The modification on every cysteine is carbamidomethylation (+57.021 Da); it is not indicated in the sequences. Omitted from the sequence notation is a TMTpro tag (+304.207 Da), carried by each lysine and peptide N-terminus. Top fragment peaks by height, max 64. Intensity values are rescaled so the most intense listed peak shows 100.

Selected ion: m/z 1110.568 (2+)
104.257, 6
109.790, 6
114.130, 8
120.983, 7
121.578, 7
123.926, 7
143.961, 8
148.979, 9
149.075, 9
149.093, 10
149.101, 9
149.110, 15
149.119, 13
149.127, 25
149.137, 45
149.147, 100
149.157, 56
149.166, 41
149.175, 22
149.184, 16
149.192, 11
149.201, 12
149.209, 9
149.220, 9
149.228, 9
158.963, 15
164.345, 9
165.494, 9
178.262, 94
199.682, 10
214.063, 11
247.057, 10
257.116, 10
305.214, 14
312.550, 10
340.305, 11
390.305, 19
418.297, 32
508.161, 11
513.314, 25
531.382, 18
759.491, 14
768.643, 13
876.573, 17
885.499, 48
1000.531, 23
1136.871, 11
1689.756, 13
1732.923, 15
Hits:
1. IILDCGEDDLCVPQLR, probability 90%
Modified residues: only the fixed ones; Molecular formula: C88[13C]7H159N23[15N]2O31S2; Monoisotopic mass: 2219.1251 Da; Matched intensity: 22%; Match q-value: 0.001; Precursor neutral mass: 2219.121 Da; Residues whose order the peaks leave open: L3-D4, C5-D8, L10-V12, P13-R16
Assigned peaks: intact tag = 305.214, a1 = 390.305, b1 = 418.297, y4 = 513.314, b2 = 531.382, b4 = 759.491, y7 = 885.499, y8 = 1000.531, y14 = 1689.756

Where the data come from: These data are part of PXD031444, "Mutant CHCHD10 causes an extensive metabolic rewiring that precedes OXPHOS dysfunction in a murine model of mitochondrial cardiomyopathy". Source organism: Mus musculus. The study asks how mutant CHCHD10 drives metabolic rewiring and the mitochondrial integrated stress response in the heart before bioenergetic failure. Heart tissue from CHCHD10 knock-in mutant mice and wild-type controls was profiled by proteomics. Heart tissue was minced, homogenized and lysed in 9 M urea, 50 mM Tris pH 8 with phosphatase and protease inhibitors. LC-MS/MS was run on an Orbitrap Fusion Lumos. Conditions of this sample: material: heart. Protease: trypsin. Acquisition details: instrument Orbitrap Fusion Lumos, fragmentation HCD.